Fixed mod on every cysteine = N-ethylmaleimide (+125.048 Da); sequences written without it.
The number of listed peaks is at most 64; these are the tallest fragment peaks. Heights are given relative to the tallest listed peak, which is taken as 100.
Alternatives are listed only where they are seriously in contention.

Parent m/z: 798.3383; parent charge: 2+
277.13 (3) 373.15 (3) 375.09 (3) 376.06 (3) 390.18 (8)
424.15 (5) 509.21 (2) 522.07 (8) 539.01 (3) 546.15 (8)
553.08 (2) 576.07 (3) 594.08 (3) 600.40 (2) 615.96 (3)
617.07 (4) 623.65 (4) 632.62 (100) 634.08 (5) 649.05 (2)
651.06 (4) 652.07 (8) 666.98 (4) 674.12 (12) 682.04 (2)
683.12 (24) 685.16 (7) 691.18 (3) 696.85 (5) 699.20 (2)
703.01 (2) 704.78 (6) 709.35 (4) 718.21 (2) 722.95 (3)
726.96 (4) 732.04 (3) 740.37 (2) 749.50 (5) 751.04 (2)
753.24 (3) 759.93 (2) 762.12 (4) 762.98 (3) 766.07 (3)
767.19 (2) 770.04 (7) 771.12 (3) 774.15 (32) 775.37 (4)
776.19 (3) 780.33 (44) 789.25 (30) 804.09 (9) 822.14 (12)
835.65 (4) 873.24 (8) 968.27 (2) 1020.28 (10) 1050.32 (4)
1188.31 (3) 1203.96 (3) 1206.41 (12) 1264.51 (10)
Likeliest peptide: DDTPM(ox)FVCGVNEK [0.99]
Modifications: oxidation on M5; Molecular formula: C67H102N16O25S2; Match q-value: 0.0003
Assigned peaks:
  390.18 y3
  546.15 y5
  774.15 y6
  873.24 y7
  1020.28 y8
  1264.51 y10
  632.62 y10 2+
  683.12 y11 2+
  576.07 b5
  822.14 b7
  1050.32 b8
  1206.41 b10
  674.12 y11-H2O 2+
  804.09 b7-H2O
  1188.31 b10-H2O
  789.25 p-H2O 2+

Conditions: The digesting enzyme was trypsin. How were the spectra acquired? On Orbitrap Fusion Lumos, using CID. Fragment m/z values are accurate only to about 0.5.